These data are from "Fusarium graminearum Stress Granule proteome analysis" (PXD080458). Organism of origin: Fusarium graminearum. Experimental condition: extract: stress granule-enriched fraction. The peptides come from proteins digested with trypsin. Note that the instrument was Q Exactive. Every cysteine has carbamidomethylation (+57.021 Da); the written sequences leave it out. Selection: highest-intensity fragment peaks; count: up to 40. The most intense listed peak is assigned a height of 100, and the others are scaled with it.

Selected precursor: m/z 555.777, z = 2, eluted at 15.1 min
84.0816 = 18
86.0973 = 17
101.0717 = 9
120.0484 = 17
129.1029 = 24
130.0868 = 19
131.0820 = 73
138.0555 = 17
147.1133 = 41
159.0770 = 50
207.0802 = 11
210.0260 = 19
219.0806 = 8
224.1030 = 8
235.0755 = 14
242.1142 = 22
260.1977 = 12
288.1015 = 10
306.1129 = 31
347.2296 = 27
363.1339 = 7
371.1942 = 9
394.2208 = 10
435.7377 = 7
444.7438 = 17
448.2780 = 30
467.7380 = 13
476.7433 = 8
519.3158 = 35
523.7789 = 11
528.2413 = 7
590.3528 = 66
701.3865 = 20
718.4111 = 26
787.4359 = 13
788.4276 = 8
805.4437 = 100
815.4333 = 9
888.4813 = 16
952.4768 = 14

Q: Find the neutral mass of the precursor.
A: 1109.539 Da, i.e. (m/z − 1.00728) × 2.

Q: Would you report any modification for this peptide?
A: Affirmative: oxidation on M3.

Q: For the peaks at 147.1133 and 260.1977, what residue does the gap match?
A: The step is 113.0844; leucine or isoleucine (L/I) has residue mass 113.0841 and matches it.

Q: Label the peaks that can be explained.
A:
- y(1) +K, 147.1133
- y(2) +I, 260.1977
- y(3) +S, 347.2296
- y(4) +T, 448.2780
- y(5) +A, 519.3158
- y(6) +A, 590.3528
- y(7) +Q, 718.4111
- y(8) +S, 805.4437
- y(9) +M[+15.9949], 952.4768
- y(9)++, 476.7433
- b(2) +SA, 159.0770
- b(3) +M[+15.9949], 306.1129
- y(1)-H2O, 129.1029
- y(1)-NH3, 130.0868
- y(7)-NH3, 701.3865
- y(8)-H2O, 787.4359
- y(8)-H2O++, 394.2208
- y(9)-CH4SO, 888.4813
- y(9)-CH4SO++, 444.7438
- y(9)-H2O++, 467.7380
- b(3)-CH4SO, 242.1142
- b(3)-H2O, 288.1015
- b(6)-CH4SO, 528.2413
- a(2), 131.0820
- p-CH4SO++, 523.7789
- M[+15.9949]S-CO internal, 207.0802
- AM[+15.9949] internal, 219.0806
- M[+15.9949]S internal, 235.0755
- M[+15.9949]SQ internal, 363.1339
- imm. K-NH3, 84.0816
- imm. L/I, 86.0973
- imm. Q, 101.0717

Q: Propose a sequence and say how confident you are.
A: SAM[+15.9949]SQAATSIK
Probability correct: 0.99